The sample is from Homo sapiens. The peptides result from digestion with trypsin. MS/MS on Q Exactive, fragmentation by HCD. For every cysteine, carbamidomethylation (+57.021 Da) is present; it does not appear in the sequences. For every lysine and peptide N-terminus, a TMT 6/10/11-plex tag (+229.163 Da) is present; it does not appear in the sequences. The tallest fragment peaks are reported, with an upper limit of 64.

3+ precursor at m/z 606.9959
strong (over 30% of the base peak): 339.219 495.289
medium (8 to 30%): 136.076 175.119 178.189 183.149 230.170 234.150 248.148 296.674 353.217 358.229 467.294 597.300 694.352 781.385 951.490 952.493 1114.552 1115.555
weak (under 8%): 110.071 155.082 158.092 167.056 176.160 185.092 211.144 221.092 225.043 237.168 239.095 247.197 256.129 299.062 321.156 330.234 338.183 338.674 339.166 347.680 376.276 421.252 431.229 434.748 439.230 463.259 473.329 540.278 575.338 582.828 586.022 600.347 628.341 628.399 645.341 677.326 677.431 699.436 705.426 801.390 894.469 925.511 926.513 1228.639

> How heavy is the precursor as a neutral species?
A neutral mass of 1817.966 Da follows from (m/z − 1.00728) × 3.

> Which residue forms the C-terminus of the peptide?
Arginine, R.

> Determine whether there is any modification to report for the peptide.
Negative.

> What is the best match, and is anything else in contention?
QHPLYGLSPGTTYR (99%)

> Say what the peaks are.
175.119: y1
338.183: y2
439.230: y3
540.278: y4
597.300: y5
694.352: y6
347.680: y6(2+)
781.385: y7
894.469: y8
951.490: y9
1114.552: y10
358.229: b1
495.289: b2
248.148: b2(2+)
296.674: b3(2+)
705.426: b4
353.217: b4(2+)
434.748: b5(2+)
925.511: b6
463.259: b6(2+)
158.092: y1-17
321.156: y2-17
677.326: y6-17
338.674: y6-18(2+)
339.166: y6-17(2+)
330.234: a1
467.294: a2
677.431: a4
155.082: internal PG
183.149: internal PL-28
185.092: internal SP
211.144: internal PL
221.092: internal YG
256.129: internal PGT
431.229: internal PLYG
110.071: Imm-H
136.076: Imm-Y
230.170: whole tag
926.513: b6 13C
952.493: y9 13C

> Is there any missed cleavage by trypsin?
None.

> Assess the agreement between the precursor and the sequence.
theoretical_mz=606.9949; error=+1.7 ppm.

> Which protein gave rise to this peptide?
Leucine-rich repeat neuronal protein 4 (LRRN4, Q8WUT4), residues 635 to 648.

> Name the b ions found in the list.
b1, b2, b3, b4, b5 and b6.